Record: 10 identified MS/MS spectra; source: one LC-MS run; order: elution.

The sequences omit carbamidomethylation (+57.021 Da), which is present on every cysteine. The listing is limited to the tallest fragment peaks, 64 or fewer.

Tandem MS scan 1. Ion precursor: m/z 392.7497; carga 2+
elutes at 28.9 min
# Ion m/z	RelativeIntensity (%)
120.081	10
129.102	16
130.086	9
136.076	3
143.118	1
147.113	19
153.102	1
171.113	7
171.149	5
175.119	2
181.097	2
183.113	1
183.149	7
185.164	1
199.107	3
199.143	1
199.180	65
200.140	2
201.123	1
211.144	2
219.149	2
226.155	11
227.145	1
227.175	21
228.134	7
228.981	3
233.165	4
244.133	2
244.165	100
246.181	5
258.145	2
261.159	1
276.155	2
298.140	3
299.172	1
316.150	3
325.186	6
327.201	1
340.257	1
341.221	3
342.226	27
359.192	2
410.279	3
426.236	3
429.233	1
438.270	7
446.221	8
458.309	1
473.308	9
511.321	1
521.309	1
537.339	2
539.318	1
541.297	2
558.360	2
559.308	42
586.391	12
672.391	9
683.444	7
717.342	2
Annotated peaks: 147.113 y1, 246.181 y2, 473.308 y4, 586.391 y5, 683.444 y6, 342.226 y6++, 199.107 b2, 426.236 b4, 539.318 b5, 129.102 y1-H2O, 130.086 y1-NH3, 181.097 b2-H2O, 521.309 b5-H2O, 171.113 a2, 511.321 a5, 325.186 internal-PIN, 327.201 internal-NIV, 341.221 internal-INI, 438.270 internal-PINI, 537.339 internal-PINIV
Matches:
#1 TPINIVK: 99%
Calculated monoisotopic mass: 783.4854 Da | Share of listed intensity explained: 29% | Order not fixed by the main ion series: none

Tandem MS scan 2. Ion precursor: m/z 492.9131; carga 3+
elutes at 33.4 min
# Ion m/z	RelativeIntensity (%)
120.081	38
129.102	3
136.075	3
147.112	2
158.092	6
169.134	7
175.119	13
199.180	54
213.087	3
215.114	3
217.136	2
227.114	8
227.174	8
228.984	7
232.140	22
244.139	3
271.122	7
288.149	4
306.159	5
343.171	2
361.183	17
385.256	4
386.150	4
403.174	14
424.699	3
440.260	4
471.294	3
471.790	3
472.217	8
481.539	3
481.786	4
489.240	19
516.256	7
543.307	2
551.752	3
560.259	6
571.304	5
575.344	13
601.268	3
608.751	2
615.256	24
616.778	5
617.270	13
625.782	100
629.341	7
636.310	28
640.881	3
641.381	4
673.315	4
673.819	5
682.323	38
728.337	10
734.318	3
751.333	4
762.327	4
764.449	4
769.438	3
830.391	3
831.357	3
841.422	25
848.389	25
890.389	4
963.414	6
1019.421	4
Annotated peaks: 175.119 y1, 232.140 y2, 361.183 y3, 489.240 y4, 636.310 y5, 751.333 y6, 848.389 y7, 424.699 y7++, 963.414 y8, 560.259 y9++, 625.782 y10++, 682.323 y11++, 227.174 b2, 629.341 b5, 841.422 b7, 158.092 y1-NH3, 215.114 y2-NH3, 343.171 y3-H2O, 472.217 y4-NH3, 831.357 y7-NH3, 551.752 y9-NH3++, 616.778 y10-H2O++, 617.270 y10-NH3++, 673.315 y11-H2O++, 199.180 a2, 213.087 internal-DP, 288.149 internal-MR, 403.174 internal-MRD, 516.256 internal-IMRD, 120.081 immonium F, 673.819 y11-H2O++ 13C
Matches:
#1 LIMRDPDFQEGR: 99%
Calculated monoisotopic mass: 1475.7191 Da | Share of listed intensity explained: 75% | Order not fixed by the main ion series: none

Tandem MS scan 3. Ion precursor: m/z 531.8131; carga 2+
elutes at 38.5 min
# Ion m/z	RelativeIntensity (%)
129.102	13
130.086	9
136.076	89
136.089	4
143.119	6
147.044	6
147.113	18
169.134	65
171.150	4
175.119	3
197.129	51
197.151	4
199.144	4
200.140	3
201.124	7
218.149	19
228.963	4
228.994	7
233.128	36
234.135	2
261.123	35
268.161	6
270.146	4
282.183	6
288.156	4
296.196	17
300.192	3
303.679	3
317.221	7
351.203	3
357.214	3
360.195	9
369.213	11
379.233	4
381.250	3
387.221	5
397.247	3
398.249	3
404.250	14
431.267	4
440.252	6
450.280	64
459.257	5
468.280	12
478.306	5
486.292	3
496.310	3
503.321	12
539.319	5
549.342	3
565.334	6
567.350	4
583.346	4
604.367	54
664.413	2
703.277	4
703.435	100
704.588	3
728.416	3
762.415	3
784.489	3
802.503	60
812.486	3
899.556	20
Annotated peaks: 147.113 y1, 218.149 y2, 317.221 y3, 404.250 y4, 503.321 y5, 604.367 y6, 703.435 y7, 802.503 y8, 899.556 y9, 450.280 y9++, 261.123 b2, 360.195 b3, 459.257 b4, 129.102 y1-H2O, 130.086 y1-NH3, 200.140 y2-H2O, 201.124 y2-NH3, 300.192 y3-NH3, 387.221 y4-NH3, 486.292 y5-NH3, 784.489 y8-H2O, 233.128 a2, 431.267 a4, 169.134 internal-PV-CO, 171.150 internal-VV-CO, 197.129 internal-PV, 199.144 internal-VV, 270.146 internal-TVS-H2O, 288.156 internal-TVS, 296.196 internal-PVV, 357.214 internal-VSVA, 397.247 internal-PVVT, 496.310 internal-PVVTV, 583.346 internal-PVVTVS, 136.076 immonium Y
Matches:
#1 YPVVTVSVAK: 99%
Calculated monoisotopic mass: 1061.6121 Da | Share of listed intensity explained: 85% | Order not fixed by the main ion series: none

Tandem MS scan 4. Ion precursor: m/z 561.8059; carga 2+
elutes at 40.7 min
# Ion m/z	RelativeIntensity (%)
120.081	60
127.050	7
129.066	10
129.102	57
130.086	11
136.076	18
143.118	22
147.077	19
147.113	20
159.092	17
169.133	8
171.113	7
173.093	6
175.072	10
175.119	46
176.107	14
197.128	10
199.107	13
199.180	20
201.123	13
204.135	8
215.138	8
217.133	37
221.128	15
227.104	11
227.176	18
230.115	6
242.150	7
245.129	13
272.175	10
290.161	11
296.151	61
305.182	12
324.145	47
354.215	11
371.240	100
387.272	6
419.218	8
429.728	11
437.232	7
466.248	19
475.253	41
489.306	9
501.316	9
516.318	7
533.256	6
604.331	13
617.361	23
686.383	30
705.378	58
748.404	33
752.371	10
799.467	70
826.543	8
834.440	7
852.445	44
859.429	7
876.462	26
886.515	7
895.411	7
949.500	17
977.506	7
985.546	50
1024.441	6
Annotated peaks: 175.119 y1, 371.240 y3, 686.383 y6, 799.467 y7, 985.546 y8, 324.145 b2, 437.232 b3, 752.371 b6, 354.215 y3-NH3, 419.218 b3-H2O, 296.151 a2, 159.092 immonium W
Matches:
#1 HWLSLDPVR: 99%
Calculated monoisotopic mass: 1121.5982 Da | Share of listed intensity explained: 35% | Order not fixed by the main ion series: S4-D6, P7-V8
Further peaks fit a co-eluting peptide: FTQMTEVLR (2+), giving 387.272 y3, 617.361 y5, 748.404 y6, 876.462 y7, 977.506 y8

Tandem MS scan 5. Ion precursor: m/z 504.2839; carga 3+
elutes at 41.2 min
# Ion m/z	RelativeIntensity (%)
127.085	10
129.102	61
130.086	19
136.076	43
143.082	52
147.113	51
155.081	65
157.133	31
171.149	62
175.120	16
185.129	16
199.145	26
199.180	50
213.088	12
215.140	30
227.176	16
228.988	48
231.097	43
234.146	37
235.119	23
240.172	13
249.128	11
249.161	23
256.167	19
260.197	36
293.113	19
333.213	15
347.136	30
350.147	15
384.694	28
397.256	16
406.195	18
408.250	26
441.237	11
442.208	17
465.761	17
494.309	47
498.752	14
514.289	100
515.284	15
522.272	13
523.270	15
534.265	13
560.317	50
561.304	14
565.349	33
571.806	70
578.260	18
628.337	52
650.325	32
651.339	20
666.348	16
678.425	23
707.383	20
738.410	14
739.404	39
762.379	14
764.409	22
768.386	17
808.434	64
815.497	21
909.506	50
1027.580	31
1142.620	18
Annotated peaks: 147.113 y1, 260.197 y2, 397.256 y3, 494.309 y4, 565.349 y5, 678.425 y6, 815.497 y7, 408.250 y7++, 465.761 y8++, 1027.580 y9, 514.289 y9++, 571.806 y10++, 628.337 y11++, 143.082 b2, 256.167 b3, 129.102 y1-H2O, 130.086 y1-NH3, 350.147 internal-PDH, 534.265 internal-PDHLA
Matches:
#1 AAIIDPDHLAPHLK: 99%
Calculated monoisotopic mass: 1509.8304 Da | Share of listed intensity explained: 37% | Order not fixed by the main ion series: none

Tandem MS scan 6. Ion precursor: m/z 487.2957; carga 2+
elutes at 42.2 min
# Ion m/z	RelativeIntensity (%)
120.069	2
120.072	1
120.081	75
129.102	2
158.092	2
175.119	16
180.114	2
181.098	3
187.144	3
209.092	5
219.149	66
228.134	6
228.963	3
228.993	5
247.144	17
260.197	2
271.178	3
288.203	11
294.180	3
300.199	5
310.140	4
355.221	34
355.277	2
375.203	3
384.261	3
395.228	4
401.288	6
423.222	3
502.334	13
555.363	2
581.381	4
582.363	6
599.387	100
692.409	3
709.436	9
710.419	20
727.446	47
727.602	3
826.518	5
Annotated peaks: 175.119 y1, 288.203 y2, 401.288 y3, 502.334 y4, 599.387 y5, 300.199 y5++, 727.446 y6, 826.518 y7, 247.144 b2, 375.203 b3, 158.092 y1-NH3, 271.178 y2-NH3, 384.261 y3-NH3, 581.381 y5-H2O, 582.363 y5-NH3, 709.436 y6-H2O, 710.419 y6-NH3, 355.221 y6-H2O++, 219.149 a2, 228.134 internal-VQ, 120.081 immonium F
Matches:
#1 FVQPTLLR: 99%
Calculated monoisotopic mass: 972.5757 Da | Share of listed intensity explained: 89% | Order not fixed by the main ion series: none

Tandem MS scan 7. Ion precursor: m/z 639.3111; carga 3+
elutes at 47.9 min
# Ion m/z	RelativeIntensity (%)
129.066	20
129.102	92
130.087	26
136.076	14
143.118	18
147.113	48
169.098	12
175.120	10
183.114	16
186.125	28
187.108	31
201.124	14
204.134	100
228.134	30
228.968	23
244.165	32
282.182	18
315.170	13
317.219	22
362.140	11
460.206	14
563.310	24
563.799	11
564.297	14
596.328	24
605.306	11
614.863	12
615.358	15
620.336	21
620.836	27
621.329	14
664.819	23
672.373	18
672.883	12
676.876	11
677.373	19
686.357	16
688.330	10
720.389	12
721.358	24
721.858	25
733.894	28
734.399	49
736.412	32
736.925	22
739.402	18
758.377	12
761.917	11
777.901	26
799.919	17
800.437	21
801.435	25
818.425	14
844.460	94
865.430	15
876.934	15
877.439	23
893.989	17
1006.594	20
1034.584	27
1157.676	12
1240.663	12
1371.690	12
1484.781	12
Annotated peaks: 175.120 y1, 664.819 y10++, 721.358 y11++, 777.901 y12++, 362.140 b3, 187.108 a2, 136.076 immonium Y, 721.858 y11++ 13C
Matches:
#1 VDM[+15.9949]IIFRENTDDLYR: 90%
Calculated monoisotopic mass: 1914.9146 Da | Share of listed intensity explained: 11% | Order not fixed by the main ion series: V1-M3, F6-Y14

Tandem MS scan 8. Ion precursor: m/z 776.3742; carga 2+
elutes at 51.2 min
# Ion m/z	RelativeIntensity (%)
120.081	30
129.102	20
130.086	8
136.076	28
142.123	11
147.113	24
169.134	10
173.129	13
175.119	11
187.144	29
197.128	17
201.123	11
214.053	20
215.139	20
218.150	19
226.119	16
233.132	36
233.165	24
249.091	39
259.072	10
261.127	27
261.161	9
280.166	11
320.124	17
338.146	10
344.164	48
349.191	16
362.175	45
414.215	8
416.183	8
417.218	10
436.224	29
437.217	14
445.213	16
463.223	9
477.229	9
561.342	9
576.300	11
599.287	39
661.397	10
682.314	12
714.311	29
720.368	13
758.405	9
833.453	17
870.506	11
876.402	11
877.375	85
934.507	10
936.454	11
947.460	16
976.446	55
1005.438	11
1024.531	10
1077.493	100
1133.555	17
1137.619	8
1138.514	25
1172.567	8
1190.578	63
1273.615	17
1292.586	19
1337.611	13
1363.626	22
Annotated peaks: 147.113 y1, 218.150 y2, 349.191 y3, 436.224 y4, 599.287 y5, 714.311 y6, 877.375 y7, 976.446 y8, 1077.493 y9, 1190.578 y10, 1337.611 y11, 215.139 b2, 362.175 b3, 129.102 y1-H2O, 130.086 y1-NH3, 201.123 y2-NH3, 1172.567 y10-H2O, 1273.615 y11-CH4SO, 197.128 b2-H2O, 344.164 b3-H2O, 187.144 a2, 233.132 internal-M[+15.9949]L-CO, 249.091 internal-TM[+15.9949], 261.127 internal-M[+15.9949]L, 463.223 internal-TM[+15.9949]LT, 136.076 immonium Y
Matches:
#1 ITM[+15.9949]LTVYDYSMAK: 99%
Calculated monoisotopic mass: 1550.7361 Da | Share of listed intensity explained: 62% | Order not fixed by the main ion series: I1-T2

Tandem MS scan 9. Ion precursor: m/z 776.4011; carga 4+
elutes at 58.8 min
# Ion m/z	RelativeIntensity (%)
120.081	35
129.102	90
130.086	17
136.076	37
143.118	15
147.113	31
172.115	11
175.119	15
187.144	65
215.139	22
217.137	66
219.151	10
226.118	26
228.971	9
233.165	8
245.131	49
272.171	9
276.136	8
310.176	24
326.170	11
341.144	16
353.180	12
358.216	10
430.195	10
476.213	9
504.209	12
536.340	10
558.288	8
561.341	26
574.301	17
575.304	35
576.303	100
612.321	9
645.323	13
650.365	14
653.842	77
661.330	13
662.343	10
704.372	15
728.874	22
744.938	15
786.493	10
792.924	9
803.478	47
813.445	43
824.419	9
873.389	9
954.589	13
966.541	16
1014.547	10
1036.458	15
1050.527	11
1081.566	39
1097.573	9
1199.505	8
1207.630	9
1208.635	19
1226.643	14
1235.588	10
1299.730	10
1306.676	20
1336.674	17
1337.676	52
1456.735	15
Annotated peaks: 147.113 y1, 310.176 y2, 536.340 y4, 786.493 y6, 1456.735 y12, 728.874 y12++, 792.924 y13++, 245.131 b2, 358.216 b3, 129.102 y1-H2O, 130.086 y1-NH3, 1097.573 y9-NH3, 217.137 a2, 120.081 immonium F, 136.076 immonium Y
Matches:
#1 MLIFQKDDDELGIKPMNCPAHILIYK: 90%
Calculated monoisotopic mass: 3101.5752 Da | Share of listed intensity explained: 30% | Order not fixed by the main ion series: M1-L2, F4-I13, P15-A20, H21-I22

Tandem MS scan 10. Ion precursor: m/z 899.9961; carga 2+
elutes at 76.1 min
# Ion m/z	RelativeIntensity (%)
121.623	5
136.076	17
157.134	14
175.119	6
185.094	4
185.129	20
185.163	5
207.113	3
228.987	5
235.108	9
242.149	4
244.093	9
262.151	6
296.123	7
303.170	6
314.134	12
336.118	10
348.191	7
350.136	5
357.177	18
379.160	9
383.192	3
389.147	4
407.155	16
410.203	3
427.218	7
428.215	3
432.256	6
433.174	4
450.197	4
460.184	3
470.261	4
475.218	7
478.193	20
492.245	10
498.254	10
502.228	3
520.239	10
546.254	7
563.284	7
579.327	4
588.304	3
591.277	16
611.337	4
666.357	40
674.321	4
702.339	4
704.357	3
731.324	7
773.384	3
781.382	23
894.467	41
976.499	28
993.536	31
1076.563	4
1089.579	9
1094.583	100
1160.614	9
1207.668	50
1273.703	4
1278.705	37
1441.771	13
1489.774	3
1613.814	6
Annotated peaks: 976.499 y8, 1089.579 y9, 1160.614 y10, 1273.703 y11, 1489.774 y13, 185.163 a2
Matches:
#1 LVPSELALPEELFDVK: 90%
Calculated monoisotopic mass: 1797.9764 Da | Share of listed intensity explained: 8% | Order not fixed by the main ion series: L1-P3, S4-E5, P9-K16
Further peaks fit a co-eluting peptide: LAGDYAITVLDSFGISR (2+), giving 175.119 y1, 185.129 b2, 242.149 b3, 262.151 y2, 357.177 b4, 432.256 y4, 520.239 b5, 579.327 y5, 591.277 b6, 666.357 y6, 704.357 b7, 781.382 y7, 894.467 y8, 993.536 y9, 1094.583 y10, 1207.668 y11, 1278.705 y12, 1441.771 y13, 1613.814 y15

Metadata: The sample: organism: Metallosphaera javensis; material: whole cells; treatment: none (host monoculture). For digestion, trypsin was used. Mass spectrometer: Orbitrap Exploris 480. Fragmentation method: HCD.